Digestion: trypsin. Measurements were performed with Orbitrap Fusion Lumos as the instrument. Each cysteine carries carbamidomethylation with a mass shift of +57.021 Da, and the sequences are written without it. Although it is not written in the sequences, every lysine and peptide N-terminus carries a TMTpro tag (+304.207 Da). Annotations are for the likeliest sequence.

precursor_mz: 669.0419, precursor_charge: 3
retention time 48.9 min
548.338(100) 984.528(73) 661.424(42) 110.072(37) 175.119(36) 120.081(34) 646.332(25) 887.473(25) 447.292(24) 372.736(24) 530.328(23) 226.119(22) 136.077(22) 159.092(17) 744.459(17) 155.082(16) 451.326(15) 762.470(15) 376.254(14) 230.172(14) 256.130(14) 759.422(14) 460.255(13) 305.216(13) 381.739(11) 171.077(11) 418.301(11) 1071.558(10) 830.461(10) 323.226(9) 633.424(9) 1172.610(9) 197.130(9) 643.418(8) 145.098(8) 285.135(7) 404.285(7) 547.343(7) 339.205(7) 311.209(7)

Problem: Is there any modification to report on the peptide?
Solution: None to report.

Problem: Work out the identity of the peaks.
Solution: y1+ +R 175.119; y4+ +GLD 460.255; y5+ +W 646.332; y6+ +L 759.422; y7+ +A 830.461; y8+ +G 887.473; y9+ +P 984.528; y10+ +S 1071.558; y11+ +T 1172.610; b1+ +A 376.254; b2+ +A 447.292; b3+ +T 548.338; b4+ +I 661.424; b5+ +T 762.470; b3-H2O+ 530.328; b4-H2O+ 643.418; b5-H2O+ 744.459; a4+ 633.424; PG internal 155.082; PGA internal 226.119; PGAL internal 339.205; imm W 159.092; tag ion 305.216

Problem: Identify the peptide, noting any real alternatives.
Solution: AATITATSPGALWGLDR (confidence 99%)

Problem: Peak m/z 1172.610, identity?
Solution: That peak, m/z 1172.610, is y11+: the last 11 residues (TSPGALWGLDR), charge 1+.